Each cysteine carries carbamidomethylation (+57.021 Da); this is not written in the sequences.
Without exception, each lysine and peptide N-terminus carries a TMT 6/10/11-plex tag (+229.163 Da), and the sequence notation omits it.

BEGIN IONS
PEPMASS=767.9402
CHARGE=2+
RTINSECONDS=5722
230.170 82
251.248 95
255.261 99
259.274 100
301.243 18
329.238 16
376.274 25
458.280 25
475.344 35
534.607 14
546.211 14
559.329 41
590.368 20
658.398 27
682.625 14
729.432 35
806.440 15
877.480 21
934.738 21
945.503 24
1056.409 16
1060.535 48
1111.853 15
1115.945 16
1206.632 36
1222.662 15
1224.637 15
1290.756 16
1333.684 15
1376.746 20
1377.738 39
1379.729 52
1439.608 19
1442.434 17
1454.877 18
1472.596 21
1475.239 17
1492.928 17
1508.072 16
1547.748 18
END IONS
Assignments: intact tag (230.17), a1 (301.24), b1 (329.24), y1 (376.27), b2 (458.28), y2 (475.34), b3 (559.33), y3 (590.37), b4 (658.40), b5 (729.43), y5 (806.44), y6 (877.48), b7 (945.50), b8 (1060.54), y9 (1206.63)
Putative IDs: {"VETVATDDVK": 0.99}
Elemental formula: C61[13C]8H117N13[15N]2O23
Calculated mass: 1533.8656 Da
Error: +0.2 ppm
Intensity explained: 39%
Bonds covered: 8 of 9
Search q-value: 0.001
Protein: Resistance to inhibitors of cholinesterase protein 3 N-terminal domain-containing protein (MGAL_10B053960, A0A8B6ED30)
Organism: Mytilus galloprovincialis

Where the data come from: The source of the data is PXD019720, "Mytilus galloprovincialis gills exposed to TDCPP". Derived from Mytilus galloprovincialis. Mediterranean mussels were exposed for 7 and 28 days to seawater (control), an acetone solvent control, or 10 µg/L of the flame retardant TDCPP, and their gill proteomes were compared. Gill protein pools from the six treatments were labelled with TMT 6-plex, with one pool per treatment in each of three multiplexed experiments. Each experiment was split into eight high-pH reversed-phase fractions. Experimental condition: run type: fraction series; material: gills; mixed conditions: control, solvent control (acetone) and TDCPP 10 µg/L at 7 and 28 days; extract: high pH reversed-phase peptide fraction; fraction: fraction 2. Proteolytic enzyme: trypsin. Run on LTQ Orbitrap Elite.